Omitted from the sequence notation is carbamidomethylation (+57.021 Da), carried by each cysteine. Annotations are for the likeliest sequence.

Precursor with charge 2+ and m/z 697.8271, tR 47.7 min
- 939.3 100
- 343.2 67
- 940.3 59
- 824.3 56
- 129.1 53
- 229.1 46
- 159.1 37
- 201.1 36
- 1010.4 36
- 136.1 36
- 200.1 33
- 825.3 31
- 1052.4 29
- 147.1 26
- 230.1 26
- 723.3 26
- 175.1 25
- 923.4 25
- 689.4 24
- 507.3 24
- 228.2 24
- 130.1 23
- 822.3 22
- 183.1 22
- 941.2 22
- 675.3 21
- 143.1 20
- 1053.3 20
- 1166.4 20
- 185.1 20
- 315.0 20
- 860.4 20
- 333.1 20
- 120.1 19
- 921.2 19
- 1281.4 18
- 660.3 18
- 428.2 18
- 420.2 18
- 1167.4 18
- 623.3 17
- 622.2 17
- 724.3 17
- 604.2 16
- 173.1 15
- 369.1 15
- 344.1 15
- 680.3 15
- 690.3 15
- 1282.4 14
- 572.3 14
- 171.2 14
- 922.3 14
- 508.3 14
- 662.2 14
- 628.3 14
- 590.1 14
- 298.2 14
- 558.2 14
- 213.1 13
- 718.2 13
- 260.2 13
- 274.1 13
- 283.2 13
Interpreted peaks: 147.1 = y1 +K | 333.1 = y2 +W | 420.2 = y3 +S | 507.3 = y4 +S | 622.2 = y5 +D | 723.3 = y6 +T | 824.3 = y7 +T | 939.3 = y8 +D | 1052.4 = y9 +L | 1166.4 = y10 +N | 1281.4 = y11 +D | 229.1 = b2 +ID | 343.2 = b3 +N | 129.1 = y1-18 | 604.2 = y5-18 | 201.1 = a2 | 315.0 = a3 | 428.2 = a4 | 159.1 = imm. W | 825.3 = y7 isotope | 940.3 = y8 isotope | 1053.3 = y9 isotope | 1167.4 = y10 isotope | 1282.4 = y11 isotope
Ranking:
1. IDNLDTTDSSWK | 99%
Modifications: none; Formula: C59H91N15O24; Monoisotopic mass: 1393.6361 Da; Precursor mass error: +2.5 ppm; Backbone bonds with an ion: 11 of 11; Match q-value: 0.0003; Source protein: P/Homo B domain-containing protein (A0A913X931); Species: Exaiptasia diaphana

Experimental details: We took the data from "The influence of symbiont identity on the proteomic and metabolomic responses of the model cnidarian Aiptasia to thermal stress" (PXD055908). Species of origin: Exaiptasia diaphana. Recorded for this sample: material: host tissue fraction (symbionts removed). Peptides were generated by digestion with trypsin. The fragmentation method was HCD, and the measurements were made on Orbitrap Fusion Lumos. Fragment masses are of low resolution, good to about 0.5 m/z.